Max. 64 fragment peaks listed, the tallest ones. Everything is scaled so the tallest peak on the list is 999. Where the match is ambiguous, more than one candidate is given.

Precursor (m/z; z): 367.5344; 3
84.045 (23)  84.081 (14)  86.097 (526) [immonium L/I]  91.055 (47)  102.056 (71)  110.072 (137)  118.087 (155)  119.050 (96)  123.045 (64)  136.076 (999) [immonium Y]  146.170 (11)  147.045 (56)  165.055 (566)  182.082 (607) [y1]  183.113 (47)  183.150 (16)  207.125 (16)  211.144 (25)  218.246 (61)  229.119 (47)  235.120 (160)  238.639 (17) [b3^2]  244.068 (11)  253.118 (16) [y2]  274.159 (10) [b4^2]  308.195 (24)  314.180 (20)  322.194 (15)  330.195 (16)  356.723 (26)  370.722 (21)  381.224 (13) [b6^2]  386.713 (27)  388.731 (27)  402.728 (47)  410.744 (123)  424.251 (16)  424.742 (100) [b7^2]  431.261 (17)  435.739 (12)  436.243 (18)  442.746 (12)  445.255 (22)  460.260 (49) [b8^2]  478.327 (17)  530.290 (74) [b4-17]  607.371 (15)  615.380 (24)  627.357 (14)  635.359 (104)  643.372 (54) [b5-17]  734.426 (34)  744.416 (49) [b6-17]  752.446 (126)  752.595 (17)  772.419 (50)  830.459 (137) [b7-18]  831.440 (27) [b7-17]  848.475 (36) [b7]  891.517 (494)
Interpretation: RYRAITSAY
Est. probability: 0.99
Modifications: none
Formula: C49H77N15O14
Error: +3.6 ppm
Bond coverage: 5 of 8
Residues whose order the peaks leave open: R1-R3, I5-T6

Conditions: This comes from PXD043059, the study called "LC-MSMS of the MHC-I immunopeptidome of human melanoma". Sample: Homo sapiens. Conditions of this sample: extract: MHC class I immunoprecipitated peptides. A protease was not used on the sample before the peptides were measured. The instrument was orbitrap.